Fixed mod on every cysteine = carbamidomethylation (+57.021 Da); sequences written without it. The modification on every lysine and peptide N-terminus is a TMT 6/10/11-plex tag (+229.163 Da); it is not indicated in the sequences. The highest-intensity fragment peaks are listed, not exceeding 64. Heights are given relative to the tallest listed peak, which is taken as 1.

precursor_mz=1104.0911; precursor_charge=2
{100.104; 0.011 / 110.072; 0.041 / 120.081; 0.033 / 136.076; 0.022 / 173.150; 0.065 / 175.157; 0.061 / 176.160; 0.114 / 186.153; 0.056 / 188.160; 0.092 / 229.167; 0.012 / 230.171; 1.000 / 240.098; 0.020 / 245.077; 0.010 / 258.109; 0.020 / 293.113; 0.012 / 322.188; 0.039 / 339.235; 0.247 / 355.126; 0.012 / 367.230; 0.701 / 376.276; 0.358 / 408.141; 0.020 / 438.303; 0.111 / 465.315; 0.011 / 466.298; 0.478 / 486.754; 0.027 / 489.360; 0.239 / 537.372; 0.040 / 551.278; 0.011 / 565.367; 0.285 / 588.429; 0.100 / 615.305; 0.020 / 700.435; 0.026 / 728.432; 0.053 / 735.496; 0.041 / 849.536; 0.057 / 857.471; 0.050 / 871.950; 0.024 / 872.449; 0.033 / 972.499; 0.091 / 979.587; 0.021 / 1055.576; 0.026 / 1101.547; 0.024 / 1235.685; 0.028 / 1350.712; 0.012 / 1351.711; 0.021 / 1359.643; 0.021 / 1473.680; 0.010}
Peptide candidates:
  HVVYEDEQENFVLK	0.99
PTMs: only the fixed ones; Elemental formula: C95[13C]8H157N21[15N]2O30; Calculated monoisotopic mass: 2206.1676 Da; Precursor mass error: +0.0 ppm; Share of listed intensity explained: 86%; Bond coverage: 13 of 13; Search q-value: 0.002; Protein: Obscurin (Obscn, A2AAJ9); Protein positions: 282-295; Order not shown by the fragments: none
Peak labels: 110.072 [imm(H)] | 120.081 [imm(F)] | 136.076 [imm(Y)] | 230.171 [whole tag] | 240.098 [int(EQ-H2O)] | 245.077 [int(ED)] | 258.109 [int(EQ)] | 293.113 [int(YE)] | 339.235 [a1] | 367.230 [b1] | 376.276 [y1] | 408.141 [int(YED)] | 438.303 [a2] | 466.298 [b2] | 489.360 [y2] | 537.372 [a3] | 551.278 [b7++] | 565.367 [b3] | 588.429 [y3] | 615.305 [b8++] | 700.435 [a4] | 728.432 [b4] | 735.496 [y4] | 849.536 [y5] | 857.471 [b5] | 972.499 [b6] | 1101.547 [b7] | 1235.685 [y8] | 1350.712 [y9]

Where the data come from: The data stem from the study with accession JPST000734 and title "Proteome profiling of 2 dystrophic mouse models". The sample was sourced from Mus musculus. Proteins were subjected to digestion with trypsin. MS instrument: Q Exactive | fragmentation: HCD.